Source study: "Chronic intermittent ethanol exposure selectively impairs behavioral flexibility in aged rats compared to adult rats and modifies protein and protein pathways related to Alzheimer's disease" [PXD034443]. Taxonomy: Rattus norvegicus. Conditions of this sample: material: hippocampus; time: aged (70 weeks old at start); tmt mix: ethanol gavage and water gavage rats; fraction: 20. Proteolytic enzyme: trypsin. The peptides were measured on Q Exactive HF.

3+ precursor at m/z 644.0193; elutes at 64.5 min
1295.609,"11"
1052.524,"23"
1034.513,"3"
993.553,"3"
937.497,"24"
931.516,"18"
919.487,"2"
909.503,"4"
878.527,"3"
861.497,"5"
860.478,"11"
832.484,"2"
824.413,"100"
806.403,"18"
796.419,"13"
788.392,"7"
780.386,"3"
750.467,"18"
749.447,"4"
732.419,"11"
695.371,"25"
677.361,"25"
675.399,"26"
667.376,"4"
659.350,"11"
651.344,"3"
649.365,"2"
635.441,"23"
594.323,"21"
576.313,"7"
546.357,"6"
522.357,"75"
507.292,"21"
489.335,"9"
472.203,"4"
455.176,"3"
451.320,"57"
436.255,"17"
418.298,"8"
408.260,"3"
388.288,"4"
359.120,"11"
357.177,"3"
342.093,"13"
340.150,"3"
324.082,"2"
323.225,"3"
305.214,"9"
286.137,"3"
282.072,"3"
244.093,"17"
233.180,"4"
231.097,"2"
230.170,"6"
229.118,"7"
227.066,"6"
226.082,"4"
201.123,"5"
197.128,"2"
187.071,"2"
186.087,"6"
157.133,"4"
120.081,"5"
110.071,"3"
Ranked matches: {"[TMTpro]-MASTELDQDLAK[TMTpro]": "99%"}
Mods: a TMTpro tag on the N-terminus and a TMTpro tag on K12
Chemical formula: C70[13C]14H142N16[15N]4O28S
Theoretical neutral mass: 1929.0374 Da
Precursor mass error: -0.7 ppm
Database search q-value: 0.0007
Protein's organism: Rattus norvegicus
Measured neutral mass: 1929.036 Da
Stretches of unproven order: none
What each peak is:
1295.609,"11" b9
1052.524,"23" b7
1034.513,"3" b7-H2O
993.553,"3" y6
937.497,"24" b6
931.516,"18" ?
919.487,"2" b6-H2O
909.503,"4" a6
878.527,"3" y5
861.497,"5" y5-NH3
860.478,"11" ?
832.484,"2" ?
824.413,"100" b5
806.403,"18" b5-H2O
796.419,"13" a5
788.392,"7" ?
780.386,"3" ?
750.467,"18" y4
749.447,"4" ?
732.419,"11" ?
695.371,"25" b4
677.361,"25" b4-H2O
675.399,"26" ?
667.376,"4" a4
659.350,"11" ?
651.344,"3" ?
649.365,"2" ?
635.441,"23" y3
594.323,"21" b3
576.313,"7" b3-H2O
546.357,"6" ?
522.357,"75" y2
507.292,"21" b2
489.335,"9" ?
472.203,"4" LDQD internal
455.176,"3" ?
451.320,"57" y1
436.255,"17" b1
418.298,"8" ?
408.260,"3" a1
388.288,"4" ?
359.120,"11" DQD internal
357.177,"3" LDQ internal
342.093,"13" ?
340.150,"3" ?
324.082,"2" ?
323.225,"3" ?
305.214,"9" tag ion
286.137,"3" ?
282.072,"3" ?
244.093,"17" DQ internal
233.180,"4" ?
231.097,"2" TE internal
230.170,"6" ?
229.118,"7" LD internal
227.066,"6" ?
226.082,"4" ?
201.123,"5" LD-CO internal
197.128,"2" ?
187.071,"2" ?
186.087,"6" ?
157.133,"4" ?
120.081,"5" ?
110.071,"3" ?